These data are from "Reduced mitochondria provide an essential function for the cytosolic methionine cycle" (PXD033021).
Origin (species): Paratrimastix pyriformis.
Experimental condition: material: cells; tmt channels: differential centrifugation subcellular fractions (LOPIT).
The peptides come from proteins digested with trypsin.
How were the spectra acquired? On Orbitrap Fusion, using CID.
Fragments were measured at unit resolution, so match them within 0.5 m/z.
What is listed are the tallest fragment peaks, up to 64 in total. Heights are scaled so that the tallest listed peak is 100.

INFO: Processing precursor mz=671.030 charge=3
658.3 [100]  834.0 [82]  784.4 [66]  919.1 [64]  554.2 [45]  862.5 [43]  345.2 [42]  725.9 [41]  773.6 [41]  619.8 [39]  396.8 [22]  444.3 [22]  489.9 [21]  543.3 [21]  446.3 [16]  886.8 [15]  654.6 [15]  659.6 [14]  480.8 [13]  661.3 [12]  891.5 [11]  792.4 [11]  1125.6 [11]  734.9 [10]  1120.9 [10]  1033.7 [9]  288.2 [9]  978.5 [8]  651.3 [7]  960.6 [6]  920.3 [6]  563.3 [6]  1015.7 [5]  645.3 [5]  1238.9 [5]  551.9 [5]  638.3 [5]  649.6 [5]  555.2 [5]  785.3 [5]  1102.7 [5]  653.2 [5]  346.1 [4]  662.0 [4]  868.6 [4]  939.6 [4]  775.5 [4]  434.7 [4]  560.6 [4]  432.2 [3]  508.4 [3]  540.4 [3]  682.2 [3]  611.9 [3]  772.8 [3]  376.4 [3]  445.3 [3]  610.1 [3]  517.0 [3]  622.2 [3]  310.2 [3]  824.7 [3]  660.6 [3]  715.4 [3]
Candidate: [TMT6plex]-ETANM[Oxidation]VSFLTEVVGIR
Confidence: 0.99
Modified residues: a TMT 6/10/11-plex tag on the N-terminus and oxidation on M5 | Molecular formula: C85[13C]4H148N21[15N]O28S | Monoisotopic mass: 2010.0659 Da | Intensity explained: 74% | Bonds covered: 11 of 15 | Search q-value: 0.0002 | Organism: Paratrimastix pyriformis | Observed mass: 2010.068 Da | Residues the ladder does not order: E1-N4, T10-E11
Marked peaks: 288.2 (y2), 345.2 (y3), 396.8 (b5^2), 444.3 (y4), 445.3 (y4+i), 446.3 (b6^2), 489.9 (b7^2), 543.3 (y5), 554.2 (b8-H2O^2), 563.3 (b8^2), 619.8 (b9^2), 645.3 (b4), 661.3 (b10-H2O^2), 725.9 (b11-H2O^2), 734.9 (b11^2), 773.6 (y7), 784.4 (b12^2), 792.4 (b5), 834.0 (b13^2), 862.5 (b14^2), 868.6 (y8-H2O), 886.8 (y8), 891.5 (b6), 919.1 (b15^2), 960.6 (b7-H2O), 978.5 (b7), 1015.7 (y9-H2O), 1033.7 (y9), 1102.7 (y10-H2O), 1120.9 (y10), 1125.6 (b8), 1238.9 (b9)